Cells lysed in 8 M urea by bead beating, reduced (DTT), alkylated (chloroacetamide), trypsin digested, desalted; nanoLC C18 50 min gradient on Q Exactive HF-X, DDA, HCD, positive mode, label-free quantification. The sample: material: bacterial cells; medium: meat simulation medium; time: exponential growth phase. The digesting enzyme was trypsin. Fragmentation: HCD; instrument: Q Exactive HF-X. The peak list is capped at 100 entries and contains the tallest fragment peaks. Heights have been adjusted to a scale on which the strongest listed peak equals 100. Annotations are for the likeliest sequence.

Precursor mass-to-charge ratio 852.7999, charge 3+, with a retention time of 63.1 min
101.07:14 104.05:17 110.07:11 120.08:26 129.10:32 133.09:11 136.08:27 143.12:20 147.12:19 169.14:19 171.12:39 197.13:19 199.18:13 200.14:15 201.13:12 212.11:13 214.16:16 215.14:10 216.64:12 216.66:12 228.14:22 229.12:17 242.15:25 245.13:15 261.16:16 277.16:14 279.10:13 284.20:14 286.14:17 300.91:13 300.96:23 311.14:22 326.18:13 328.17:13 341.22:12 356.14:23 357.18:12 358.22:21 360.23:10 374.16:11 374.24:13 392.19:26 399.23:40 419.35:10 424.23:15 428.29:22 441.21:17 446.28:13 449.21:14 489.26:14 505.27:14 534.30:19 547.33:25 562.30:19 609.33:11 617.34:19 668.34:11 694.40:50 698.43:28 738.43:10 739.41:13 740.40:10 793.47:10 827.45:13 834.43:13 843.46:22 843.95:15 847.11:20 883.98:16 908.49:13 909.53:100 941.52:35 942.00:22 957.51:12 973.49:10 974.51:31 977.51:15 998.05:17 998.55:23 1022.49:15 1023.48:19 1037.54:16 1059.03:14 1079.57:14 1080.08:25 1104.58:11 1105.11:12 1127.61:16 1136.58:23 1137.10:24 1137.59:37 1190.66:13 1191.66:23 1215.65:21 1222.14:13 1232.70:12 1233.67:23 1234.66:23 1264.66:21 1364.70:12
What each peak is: y9 at 909.53, b4 at 399.23, b2 at 171.12, y19++ iso1 at 1137.59, y1-H2O at 129.10, y7 at 698.43, imm(Y) at 136.08, int LDY at 392.19, y18++ iso1 at 1080.08, y19++ at 1137.10, y17++ iso1 at 998.55, int AGV at 228.14, y11 at 1264.66, a2 at 143.12, a5 at 534.30, b5 at 562.30, y1 at 147.12, int GLD at 286.14, y17++ at 998.05, y15++ at 883.98, y10 at 1127.61, b3 at 284.20, int GLDY at 449.21, imm(Q) at 101.07, y18++ at 1079.57, int LDYL at 505.27, y14++ at 827.45, y3 at 374.24, y21++ at 1222.14, imm(H) at 110.07
Ranked matches:
1. LGLDYLDLYLIHW(diox)PNPAGVQVK | highly likely
Chemical formula: C121H182N28O33
Calculated mass: 2555.3424 Da
Error: +13.9 ppm
Intensity explained: 38%
Cleavages seen: 13 of 21
Source protein: Aldo/keto reductase (KII88_05020, A0AB35FZR9)
Location: 99-120
Organism: Leuconostoc gelidum
Neutral mass: 2555.378 Da